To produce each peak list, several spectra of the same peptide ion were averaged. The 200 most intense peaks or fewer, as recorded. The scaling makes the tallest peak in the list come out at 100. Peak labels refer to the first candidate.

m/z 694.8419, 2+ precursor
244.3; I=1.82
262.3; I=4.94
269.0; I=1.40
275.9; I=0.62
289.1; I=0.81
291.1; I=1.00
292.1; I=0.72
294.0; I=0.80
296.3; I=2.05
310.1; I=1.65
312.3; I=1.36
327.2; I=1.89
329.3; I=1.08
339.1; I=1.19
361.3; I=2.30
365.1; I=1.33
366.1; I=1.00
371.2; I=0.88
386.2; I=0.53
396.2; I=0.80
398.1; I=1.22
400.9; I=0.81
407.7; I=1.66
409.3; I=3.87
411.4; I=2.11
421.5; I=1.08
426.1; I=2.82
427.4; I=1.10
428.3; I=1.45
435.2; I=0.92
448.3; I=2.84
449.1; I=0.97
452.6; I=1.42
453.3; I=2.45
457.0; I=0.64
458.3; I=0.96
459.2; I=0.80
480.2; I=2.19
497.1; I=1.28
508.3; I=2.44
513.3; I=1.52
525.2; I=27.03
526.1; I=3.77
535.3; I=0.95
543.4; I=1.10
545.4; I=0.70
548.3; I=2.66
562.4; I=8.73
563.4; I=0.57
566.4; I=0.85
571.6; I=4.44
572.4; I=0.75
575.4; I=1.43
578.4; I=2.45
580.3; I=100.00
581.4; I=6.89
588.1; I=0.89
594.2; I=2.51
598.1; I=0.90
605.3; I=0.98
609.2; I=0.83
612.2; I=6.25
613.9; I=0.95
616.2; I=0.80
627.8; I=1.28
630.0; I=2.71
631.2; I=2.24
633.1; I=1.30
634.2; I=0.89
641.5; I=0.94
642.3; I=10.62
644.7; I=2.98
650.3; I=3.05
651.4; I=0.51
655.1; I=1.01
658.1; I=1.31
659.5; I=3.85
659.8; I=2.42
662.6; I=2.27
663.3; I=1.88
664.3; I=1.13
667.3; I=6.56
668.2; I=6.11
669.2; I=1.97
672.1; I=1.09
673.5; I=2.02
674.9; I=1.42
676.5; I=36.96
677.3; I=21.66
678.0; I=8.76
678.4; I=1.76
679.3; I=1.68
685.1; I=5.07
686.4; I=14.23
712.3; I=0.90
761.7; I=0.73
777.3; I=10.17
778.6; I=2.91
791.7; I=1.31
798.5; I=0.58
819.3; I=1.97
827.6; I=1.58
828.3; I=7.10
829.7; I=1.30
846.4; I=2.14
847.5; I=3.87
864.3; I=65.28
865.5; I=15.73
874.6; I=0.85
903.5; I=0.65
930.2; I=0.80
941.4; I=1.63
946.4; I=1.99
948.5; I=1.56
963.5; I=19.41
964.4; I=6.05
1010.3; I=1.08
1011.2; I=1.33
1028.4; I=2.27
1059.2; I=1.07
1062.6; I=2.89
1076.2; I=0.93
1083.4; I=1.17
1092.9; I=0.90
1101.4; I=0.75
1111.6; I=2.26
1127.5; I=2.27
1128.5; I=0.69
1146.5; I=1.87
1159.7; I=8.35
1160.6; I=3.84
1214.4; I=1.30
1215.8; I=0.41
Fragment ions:
| m/z | ion |
|---|---|
| 262.3 | y2 +SR |
| 361.3 | y3 +V |
| 448.3 | y4 +S |
| 562.4 | y5 +N |
| 676.5 | y6 +N |
| 777.3 | y7 +T |
| 864.3 | y8 +S |
| 963.5 | y9 +V |
| 1062.6 | y10 +V |
| 1159.7 | y11 +P |
| 580.3 | y11++ |
| 426.1 | b4 |
| 525.2 | b5 +V |
| 612.2 | b6 +S |
| 1028.4 | b10 |
| 1127.5 | b11 +V |
| 846.4 | y8-H2O |
| 847.5 | y8-NH3 |
| 409.3 | b4-NH3 |
| 508.3 | b5-NH3 |
| 594.2 | b6-H2O |
| 449.1 | y4 isotope |
| 526.1 | b5 isotope |
| 563.4 | y5 isotope |
| 964.4 | y9 isotope |
| 1128.5 | b11 isotope |
| 1160.6 | y11 isotope |
Proposed peptide: NDPVVSTNNSVSR
P(correct): 0.99
Share of listed intensity explained: 58% | Bond coverage: 10 of 12 | Order not shown by the fragments: N1-D2, S12-R13

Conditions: Sample source (organism): Schizosaccharomyces pombe. Fragmentation by CID. Expect fragment mass errors of up to 0.5 m/z.